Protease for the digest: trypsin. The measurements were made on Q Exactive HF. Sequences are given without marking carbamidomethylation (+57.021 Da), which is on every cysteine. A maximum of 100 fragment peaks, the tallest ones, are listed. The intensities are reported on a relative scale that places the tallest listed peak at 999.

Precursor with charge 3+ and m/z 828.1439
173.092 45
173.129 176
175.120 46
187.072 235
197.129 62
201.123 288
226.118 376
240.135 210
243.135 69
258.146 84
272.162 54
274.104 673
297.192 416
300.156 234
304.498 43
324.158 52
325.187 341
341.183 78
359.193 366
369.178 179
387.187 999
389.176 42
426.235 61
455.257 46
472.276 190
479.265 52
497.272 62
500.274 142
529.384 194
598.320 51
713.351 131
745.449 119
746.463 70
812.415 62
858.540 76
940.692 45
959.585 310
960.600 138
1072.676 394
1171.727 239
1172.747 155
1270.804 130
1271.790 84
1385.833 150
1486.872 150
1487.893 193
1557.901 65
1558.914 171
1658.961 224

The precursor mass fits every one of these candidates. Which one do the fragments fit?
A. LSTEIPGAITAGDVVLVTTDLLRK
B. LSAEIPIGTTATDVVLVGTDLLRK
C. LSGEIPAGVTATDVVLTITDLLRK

C fits best.

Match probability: 99%
Annotated peaks: 173.092 is internal TA, 173.129 is a2, 187.072 is internal GE, 201.123 is b2, 226.118 is internal PAG, 240.135 is b3-H2O, 243.135 is internal EI, 258.146 is b3, 272.162 is internal VTA, 274.104 is internal SGE, 300.156 is internal GEI, 325.187 is internal PAGV, 359.193 is a4, 369.178 is b4-H2O, 387.187 is b4, 426.235 is internal PAGVT, 472.276 is a5, 497.272 is internal PAGVTA, 500.274 is b5, 529.384 is y4, 745.449 is y6, 858.540 is y7, 959.585 is y8, 1072.676 is y9, 1171.727 is y10, 1270.804 is y11, 1385.833 is y12, 1486.872 is y13, 1557.901 is y14, 1658.961 is y15